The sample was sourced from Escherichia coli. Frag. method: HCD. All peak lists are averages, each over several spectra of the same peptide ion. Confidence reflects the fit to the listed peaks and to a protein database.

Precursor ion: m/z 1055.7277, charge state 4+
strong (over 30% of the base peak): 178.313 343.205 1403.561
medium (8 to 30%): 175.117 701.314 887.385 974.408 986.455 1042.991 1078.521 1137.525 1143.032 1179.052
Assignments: 343.205 (y3) | 1403.561 (y15) | 701.314 (y7) | 1143.032 (b22++) | 986.455 (b19++) | 887.385 (y9) | 1042.991 (b20++) | 974.408 (y10) | 1137.525 (b11) | 1078.521 (b21++) | 175.117 (y1)
Candidate peptides:
1. RFDTAAM(ox)SIGALSPEAHEALAEAM(ox)NSIGGNSNSGEGGEDPAR 90%
Share of listed intensity explained: 71%
Protein match: Glutamate synthase [NADPH] large chain (gltB, P09831)
Location: 857-898
Species: Escherichia coli